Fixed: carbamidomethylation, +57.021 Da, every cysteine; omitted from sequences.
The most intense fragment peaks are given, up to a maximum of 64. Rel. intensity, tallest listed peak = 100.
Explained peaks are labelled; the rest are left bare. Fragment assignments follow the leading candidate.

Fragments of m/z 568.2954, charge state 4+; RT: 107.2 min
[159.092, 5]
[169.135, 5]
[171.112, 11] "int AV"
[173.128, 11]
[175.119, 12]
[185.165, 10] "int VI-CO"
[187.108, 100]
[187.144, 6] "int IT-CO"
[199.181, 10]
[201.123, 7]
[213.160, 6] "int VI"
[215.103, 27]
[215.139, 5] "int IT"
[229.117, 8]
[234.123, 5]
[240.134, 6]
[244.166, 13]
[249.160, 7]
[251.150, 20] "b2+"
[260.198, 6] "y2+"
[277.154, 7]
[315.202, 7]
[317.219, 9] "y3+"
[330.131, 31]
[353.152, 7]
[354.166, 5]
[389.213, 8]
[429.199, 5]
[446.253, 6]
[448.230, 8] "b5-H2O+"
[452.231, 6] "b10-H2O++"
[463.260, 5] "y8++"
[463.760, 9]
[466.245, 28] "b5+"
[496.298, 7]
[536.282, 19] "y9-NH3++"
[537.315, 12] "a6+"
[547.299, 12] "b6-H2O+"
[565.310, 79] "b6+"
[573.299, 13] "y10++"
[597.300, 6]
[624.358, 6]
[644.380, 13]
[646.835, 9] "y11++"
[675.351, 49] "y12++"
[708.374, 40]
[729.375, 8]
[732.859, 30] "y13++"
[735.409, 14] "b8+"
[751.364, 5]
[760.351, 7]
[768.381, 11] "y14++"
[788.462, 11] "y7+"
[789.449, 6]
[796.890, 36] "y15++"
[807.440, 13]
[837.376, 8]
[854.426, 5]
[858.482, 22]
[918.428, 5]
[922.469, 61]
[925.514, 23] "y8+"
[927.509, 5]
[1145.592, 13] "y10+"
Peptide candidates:
1) IHSGAVIGADGFGYHITQEGIK (99%)
Modifications: none; Elemental formula: C102H156N28O31; Mass error: +1.5 ppm; Matched intensity: 46%; Bonds covered: 13 of 21; Source protein: UDP-3-O-acylglucosamine N-acyltransferase (lpxD, O66817); Observed mass: 2269.152 Da; Order not shown by the fragments: I1-H2, S3-A5, G13-Y14, I16-E19, I21-K22
Looks chimeric with: DVDVFM[Oxidation]VAPK (2+), giving b2+ 215.103, y2+ 244.166, y3+ 315.202, b3+ 330.131, b4+ 429.199, y6+ 708.374, y7+ 807.440, y8+ 922.469

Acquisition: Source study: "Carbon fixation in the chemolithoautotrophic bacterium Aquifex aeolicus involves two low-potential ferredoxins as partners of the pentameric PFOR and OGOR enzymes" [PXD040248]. This sample is of Aquifex aeolicus origin. Recorded for this sample: strain: VF5; material: cells; medium: SME mineral medium with thiosulfate under H2/CO2; time: late exponential phase; extract: total protein extract (5% SDS), S-Trap digestion. Cleaved with trypsin. How were the spectra acquired? On Q Exactive, using HCD.